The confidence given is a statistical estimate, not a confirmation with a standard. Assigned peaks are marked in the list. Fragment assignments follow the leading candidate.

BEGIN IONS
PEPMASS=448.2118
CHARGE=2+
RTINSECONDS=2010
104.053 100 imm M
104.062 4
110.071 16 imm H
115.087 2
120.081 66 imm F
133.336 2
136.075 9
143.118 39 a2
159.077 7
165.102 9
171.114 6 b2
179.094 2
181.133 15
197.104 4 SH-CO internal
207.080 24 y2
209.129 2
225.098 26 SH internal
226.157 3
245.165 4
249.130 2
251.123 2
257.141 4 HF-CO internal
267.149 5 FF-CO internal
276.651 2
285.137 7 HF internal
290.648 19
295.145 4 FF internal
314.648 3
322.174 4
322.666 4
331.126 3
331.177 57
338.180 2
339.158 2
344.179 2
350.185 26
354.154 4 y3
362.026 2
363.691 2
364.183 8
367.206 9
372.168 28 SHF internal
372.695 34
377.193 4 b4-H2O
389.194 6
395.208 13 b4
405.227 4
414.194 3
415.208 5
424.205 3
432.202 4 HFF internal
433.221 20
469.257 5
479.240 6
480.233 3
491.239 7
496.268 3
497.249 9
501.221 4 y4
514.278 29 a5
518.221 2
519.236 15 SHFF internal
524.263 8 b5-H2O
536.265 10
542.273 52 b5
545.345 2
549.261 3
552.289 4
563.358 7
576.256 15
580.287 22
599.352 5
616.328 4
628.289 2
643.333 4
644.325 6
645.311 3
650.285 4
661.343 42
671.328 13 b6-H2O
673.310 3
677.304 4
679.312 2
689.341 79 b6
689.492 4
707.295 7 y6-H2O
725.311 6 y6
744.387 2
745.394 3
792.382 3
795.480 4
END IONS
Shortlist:
* GLSHFFMG (85%)
Calculated mass: 894.4058 Da | Error: +3.6 ppm | Intensity explained: 54% | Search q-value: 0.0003 | From protein: UspA domain-containing protein (Celly_2212, F0RFQ8) | Protein's organism: Cellulophaga lytica | Specificity: one end was not made by the enzyme

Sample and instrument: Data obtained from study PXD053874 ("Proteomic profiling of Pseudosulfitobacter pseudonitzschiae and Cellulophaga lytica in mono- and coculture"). Species in the dataset: Cellulophaga lytica and Pseudosulfitobacter pseudonitzschiae. The sample: material: cells from agar colonies; medium: RMAR agar (1.2% agar). The proteins were cleaved with trypsin. Instrument used: Orbitrap Exploris 480. Fragmentation used: HCD.